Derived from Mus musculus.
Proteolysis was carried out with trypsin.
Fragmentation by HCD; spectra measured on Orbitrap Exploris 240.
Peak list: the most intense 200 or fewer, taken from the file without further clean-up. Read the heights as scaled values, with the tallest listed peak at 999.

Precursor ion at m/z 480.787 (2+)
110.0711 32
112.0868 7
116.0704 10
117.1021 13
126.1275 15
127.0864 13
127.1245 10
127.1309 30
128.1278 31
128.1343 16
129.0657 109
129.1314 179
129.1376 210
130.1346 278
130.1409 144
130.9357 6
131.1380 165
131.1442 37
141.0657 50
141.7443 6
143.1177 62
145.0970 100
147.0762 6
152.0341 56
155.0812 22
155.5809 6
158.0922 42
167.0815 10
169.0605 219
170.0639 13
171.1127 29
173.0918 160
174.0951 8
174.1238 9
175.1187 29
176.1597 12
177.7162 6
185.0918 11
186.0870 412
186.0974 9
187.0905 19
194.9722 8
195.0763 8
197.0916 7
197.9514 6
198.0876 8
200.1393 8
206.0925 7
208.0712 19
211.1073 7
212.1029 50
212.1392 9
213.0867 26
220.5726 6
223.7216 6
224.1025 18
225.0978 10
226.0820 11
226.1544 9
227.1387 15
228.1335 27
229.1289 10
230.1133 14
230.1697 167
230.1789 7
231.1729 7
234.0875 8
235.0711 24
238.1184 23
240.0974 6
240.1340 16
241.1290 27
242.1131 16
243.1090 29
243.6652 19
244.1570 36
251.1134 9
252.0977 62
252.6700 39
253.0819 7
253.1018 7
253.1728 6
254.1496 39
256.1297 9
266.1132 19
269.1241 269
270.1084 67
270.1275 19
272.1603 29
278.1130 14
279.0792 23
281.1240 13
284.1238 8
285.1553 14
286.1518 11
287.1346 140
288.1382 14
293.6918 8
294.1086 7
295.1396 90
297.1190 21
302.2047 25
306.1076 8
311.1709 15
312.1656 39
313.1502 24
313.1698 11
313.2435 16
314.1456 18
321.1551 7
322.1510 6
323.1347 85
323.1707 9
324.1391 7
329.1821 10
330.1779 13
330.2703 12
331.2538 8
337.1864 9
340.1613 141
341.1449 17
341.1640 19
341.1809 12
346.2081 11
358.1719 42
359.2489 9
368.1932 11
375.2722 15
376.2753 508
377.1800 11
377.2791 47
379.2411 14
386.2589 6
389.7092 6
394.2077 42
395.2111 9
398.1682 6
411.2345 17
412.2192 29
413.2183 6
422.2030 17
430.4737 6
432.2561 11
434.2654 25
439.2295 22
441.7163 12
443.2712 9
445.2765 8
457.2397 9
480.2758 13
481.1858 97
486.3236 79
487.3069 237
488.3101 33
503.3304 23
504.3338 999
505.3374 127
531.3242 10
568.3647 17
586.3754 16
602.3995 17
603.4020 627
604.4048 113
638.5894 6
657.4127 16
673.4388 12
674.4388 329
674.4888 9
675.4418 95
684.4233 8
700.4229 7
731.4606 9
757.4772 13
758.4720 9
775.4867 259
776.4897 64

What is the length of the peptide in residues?
A total of 7 residues.

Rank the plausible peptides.
GQTAVQK(tmt) - 99%

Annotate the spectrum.
126.1275 (reporter), 127.1245 (reporter), 127.1309 (reporter), 128.1278 (reporter), 128.1343 (reporter), 129.1314 (reporter), 129.1376 (reporter), 130.1346 (reporter), 130.1409 (reporter), 131.1380 (reporter), 131.1442 (reporter), 143.1177 (internal-AV-28), 145.0970 (internal-TA-28), 155.0812 (internal-TA-18), 158.0922 (a2), 169.0605 (b2-17), 170.0639 (b2-17 isotope), 171.1127 (internal-AV), 173.0918 (internal-TA), 174.0951 (internal-TA isotope), 186.0870 (b2), 187.0905 (b2 isotope), 200.1393 (internal-VQ-28), 212.1029 (internal-QT-18), 228.1335 (internal-VQ), 230.1133 (internal-QT), 230.1697 (whole tag), 231.1729 (whole tag isotope), 254.1496 (internal-TAV-18), 269.1241 (b3-18), 270.1084 (b3-17), 270.1275 (b3-18 isotope), 272.1603 (internal-TAV), 287.1346 (b3), 288.1382 (b3 isotope), 330.1779 (a4), 340.1613 (b4-18), 341.1449 (b4-17), 341.1640 (b4-18 isotope), 358.1719 (b4), 359.2489 (y1-17), 376.2753 (y1), 377.2791 (y1 isotope), 379.2411 (y5-18^2), 439.2295 (b5-18), 443.2712 (y6-18^2), 457.2397 (b5), 486.3236 (y2-18), 487.3069 (y2-17), 488.3101 (y2-17 isotope), 504.3338 (y2), 505.3374 (y2 isotope), 586.3754 (y3-17), 603.4020 (y3), 604.4048 (y3 isotope), 657.4127 (y4-17), 674.4388 (y4), 675.4418 (y4 isotope), 757.4772 (y5-18), 775.4867 (y5), 776.4897 (y5 isotope)

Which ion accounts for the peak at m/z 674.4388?
The m/z 674.4388 peak is y4, meaning the last 4 residues (AVQK), charge 1+.